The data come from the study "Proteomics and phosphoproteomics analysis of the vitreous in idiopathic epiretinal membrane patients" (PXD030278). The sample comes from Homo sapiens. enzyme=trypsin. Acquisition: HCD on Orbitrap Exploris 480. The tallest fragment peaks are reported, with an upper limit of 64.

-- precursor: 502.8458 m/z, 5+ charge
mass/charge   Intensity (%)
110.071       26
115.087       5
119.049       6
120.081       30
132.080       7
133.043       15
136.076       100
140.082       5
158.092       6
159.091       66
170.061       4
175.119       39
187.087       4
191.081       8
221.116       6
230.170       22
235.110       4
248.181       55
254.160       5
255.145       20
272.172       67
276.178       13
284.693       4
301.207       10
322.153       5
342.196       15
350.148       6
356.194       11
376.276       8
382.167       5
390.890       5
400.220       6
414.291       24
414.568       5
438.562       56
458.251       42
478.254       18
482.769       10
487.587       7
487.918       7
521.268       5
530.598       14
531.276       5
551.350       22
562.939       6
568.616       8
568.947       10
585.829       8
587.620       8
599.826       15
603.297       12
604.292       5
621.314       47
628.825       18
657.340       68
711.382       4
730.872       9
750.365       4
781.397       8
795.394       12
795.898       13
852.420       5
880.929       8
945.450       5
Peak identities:
- imm. Y, 136.076
- b9++, 657.340
- y2, 272.172
- imm. W, 159.091
- b9+++, 438.562
- y4, 621.314
- y3, 458.251
- y1, 175.119
- imm. F, 120.081
- imm. H, 110.071
- b2, 414.291
- cleaved tag, 230.170
- b3, 551.350
- y2-NH3, 255.145
- imm. C(cam), 133.043
- b8++, 599.826
- b11+++, 530.598
- b3++, 276.178
- b11++ iso1, 795.898
- internal PRPHD, 603.297
- b11++, 795.394
- b4++, 356.194
- b1, 301.207
- b12+++ iso1, 568.947
- b6++, 482.769
- b10++, 730.872
- b13++, 880.929
- b13+++, 587.620
- b12+++, 568.616
- b10+++ iso1, 487.918
- b10+++, 487.587
- y3-NH3++, 221.116
- internal YW, 350.148
- b8+++, 400.220
- y1-NH3, 158.092
- b14++, 945.450
- internal YW-CO, 322.153
- y4-NH3, 604.292
- y2-H2O, 254.160
- b12++, 852.420
- b4, 711.382
- internal PRPHDF, 750.365
Top hit: [TMT6plex]-AIHC[Carbamidomethyl]PRPHDFENGEYWPR, 0.99
Explained intensity: 81%; Backbone bonds with an ion: 15 of 17; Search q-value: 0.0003; Source protein: Complement factor B (CFB, P00751); Organism: Homo sapiens